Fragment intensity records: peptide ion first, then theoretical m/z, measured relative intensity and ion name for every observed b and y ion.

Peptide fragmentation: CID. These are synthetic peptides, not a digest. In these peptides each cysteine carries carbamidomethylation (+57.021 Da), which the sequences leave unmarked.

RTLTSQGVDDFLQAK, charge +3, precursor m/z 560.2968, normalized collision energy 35
218.150 : 10 [y2]
258.156 : 2 [b2]
344.193 : 5 [b6^2]
346.208 : 19 [y3]
361.198 : 1 [y6^2]
371.240 : 5 [b3]
372.704 : 14 [b7^2]
418.711 : 9 [y7^2]
422.238 : 54 [b8^2]
459.293 : 25 [y4]
468.245 : 15 [y8^2]
472.288 : 13 [b4]
479.751 : 26 [b9^2]
496.756 : 14 [y9^2]
537.265 : 18 [b10^2]
604.301 : 3 [y11^2]
606.361 : 14 [y5]
610.799 : 21 [b11^2]
654.825 : 2 [y12^2]
667.341 : 29 [b12^2]
687.378 : 19 [b6]
711.367 : 1 [y13^2]
721.388 : 20 [y6]
731.370 : 38 [b13^2]
744.400 : 33 [b7]
766.889 : 21 [b14^2]
836.415 : 100 [y7]
843.468 : 6 [b8]
935.483 : 5 [y8]
992.505 : 14 [y9]
1073.522 : 1 [b10]

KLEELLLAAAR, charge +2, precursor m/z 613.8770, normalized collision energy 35
175.119 : 3 [y1]
242.186 : 8 [b2]
246.156 : 5 [y2]
317.193 : 16 [y3]
371.229 : 11 [b3]
388.230 : 36 [y4]
455.784 : 2 [b8^2]
500.271 : 10 [b4]
501.314 : 53 [y5]
526.821 : 2 [b10^2]
549.830 : 3 [y10^2]
726.440 : 23 [b6]
727.482 : 44 [y7]
839.524 : 22 [b7]
856.525 : 45 [y8]
910.561 : 13 [b8]
981.598 : 9 [b9]
985.568 : 100 [y9]
1052.635 : 7 [b10]
1098.652 : 74 [y10]

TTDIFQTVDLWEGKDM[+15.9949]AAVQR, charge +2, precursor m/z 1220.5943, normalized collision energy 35
473.283 : 7 [y4]
544.320 : 7 [y5]
691.356 : 36 [y6]
806.383 : 21 [y7]
807.388 : 7 [b7]
817.404 : 7 [y14^2]
867.928 : 7 [y15^2]
906.457 : 14 [b8]
931.957 : 14 [y16^2]
934.477 : 14 [y8]
948.938 : 14 [b16^2]
991.499 : 100 [y9]
1005.491 : 21 [y17^2]
1021.484 : 36 [b9]
1062.033 : 50 [y18^2]
1119.547 : 14 [y19^2]
1120.542 : 79 [y10]
1134.568 : 14 [b10]
1306.621 : 100 [y11]
1320.647 : 14 [b11]
1419.705 : 100 [y12]
1449.690 : 14 [b12]
1506.711 : 7 [b13]
1534.732 : 71 [y13]
1633.800 : 36 [y14]
1734.848 : 36 [y15]
1749.833 : 57 [b15]
1862.906 : 14 [y16]

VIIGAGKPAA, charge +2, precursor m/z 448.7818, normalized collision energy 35
213.160 : 52 [b2]
258.145 : 17 [y3]
326.244 : 26 [b3]
342.706 : 52 [y8^2]
383.265 : 10 [b4]
386.240 : 5 [y4]
399.248 : 2 [y9^2]
404.258 : 24 [b9^2]
443.261 : 25 [y5]
454.302 : 4 [b5]
511.324 : 3 [b6]
514.298 : 15 [y6]
571.320 : 58 [y7]
639.419 : 13 [b7]
684.404 : 100 [y8]
807.509 : 4 [b9]

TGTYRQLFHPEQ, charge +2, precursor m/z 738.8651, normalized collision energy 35
276.119 : 2 [y2]
373.172 : 46 [y3]
510.231 : 6 [y4]
527.775 : 2 [y8^2]
552.783 : 9 [b9^2]
579.289 : 3 [b5]
601.309 : 4 [b10^2]
657.299 : 7 [y5]
659.831 : 1 [y10^2]
665.831 : 54 [b11^2]
707.347 : 3 [b6]
770.383 : 1 [y6]
820.431 : 8 [b7]
967.500 : 31 [b8]
1104.558 : 100 [b9]

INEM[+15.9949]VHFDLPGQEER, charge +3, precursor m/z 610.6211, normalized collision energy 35
228.134 : 5 [b2]
304.162 : 9 [y2]
357.177 : 4 [b3]
358.172 : 85 [y6^2]
370.673 : 2 [b6^2]
414.714 : 15 [y7^2]
433.204 : 5 [y3]
444.208 : 3 [b7^2]
472.228 : 2 [y8^2]
501.721 : 12 [b8^2]
504.212 : 3 [b4]
545.762 : 8 [y9^2]
558.263 : 24 [b9^2]
561.263 : 8 [y4]
603.281 : 2 [b5]
618.284 : 19 [y5]
635.300 : 2 [b11^2]
663.826 : 3 [y11^2]
699.330 : 4 [b12^2]
715.337 : 100 [y6]
737.343 : 14 [y12^2]
740.340 : 5 [b6]
763.851 : 9 [b13^2]
801.865 : 74 [y13^2]
828.421 : 13 [y7]
858.886 : 48 [y14^2]
943.448 : 7 [y8]
1002.435 : 13 [b8]
1090.516 : 3 [y9]
1115.519 : 24 [b9]

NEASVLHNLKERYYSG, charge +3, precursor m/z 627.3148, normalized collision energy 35
244.093 : 7 [b2]
315.130 : 4 [b3]
553.801 : 3 [b10^2]
565.285 : 5 [y9^2]
614.314 : 1 [b6]
618.323 : 6 [b11^2]
633.815 : 4 [y10^2]
645.299 : 2 [y5]
690.357 : 16 [y11^2]
739.891 : 12 [y12^2]
751.373 : 1 [b7]
774.342 : 4 [y6]
783.407 : 47 [y13^2]
818.926 : 100 [y14^2]
859.436 : 2 [b14^2]
883.447 : 4 [y15^2]
902.437 : 1 [y7]

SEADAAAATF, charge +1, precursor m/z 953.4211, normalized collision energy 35
288.119 : 2 [b3]
403.146 : 5 [b4]
474.183 : 4 [b5]
480.245 : 6 [y5]
545.220 : 21 [b6]
551.282 : 2 [y6]
616.257 : 45 [b7]
666.309 : 2 [y7]
687.294 : 97 [b8]
737.346 : 5 [y8]
788.342 : 100 [b9]

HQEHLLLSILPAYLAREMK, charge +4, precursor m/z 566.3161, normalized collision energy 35
266.125 : 9 [b2]
278.153 : 10 [y2]
304.165 : 1 [y7^3]
323.159 : 40 [b5^2]
357.870 : 2 [b9^3]
360.195 : 3 [y9^3]
374.213 : 1 [y6^2]
379.701 : 39 [b6^2]
395.167 : 3 [b3]
427.915 : 2 [b11^3]
435.585 : 3 [y11^3]
436.243 : 25 [b7^2]
451.594 : 1 [b12^3]
455.744 : 2 [y7^2]
464.595 : 1 [y12^3]
479.759 : 13 [b8^2]
491.263 : 2 [y8^2]
502.290 : 3 [y13^3]
505.949 : 2 [b13^3]
532.226 : 31 [b4]
536.301 : 8 [b9^2]
539.789 : 28 [y9^2]
543.643 : 3 [b14^3]
592.843 : 17 [b10^2]
596.331 : 24 [y10^2]
619.356 : 2 [b16^3]
623.366 : 2 [y16^3]
634.334 : 5 [y5]
641.369 : 2 [b11^2]
645.310 : 19 [b5]
652.873 : 16 [y11^2]
662.370 : 6 [b17^3]
666.380 : 4 [y17^3]
676.888 : 20 [b12^2]
696.389 : 81 [y12^2]
706.051 : 2 [b18^3]
709.066 : 7 [y18^3]
747.418 : 4 [y6]
752.931 : 100 [y13^2]
758.394 : 9 [b6]
809.473 : 40 [y14^2]
814.962 : 1 [b14^2]
866.016 : 4 [y15^2]
871.478 : 3 [b7]
910.482 : 2 [y7]
958.510 : 1 [b8]
981.519 : 1 [y8]
993.052 : 2 [b17^2]
1078.571 : 8 [y9]
1184.679 : 1 [b10]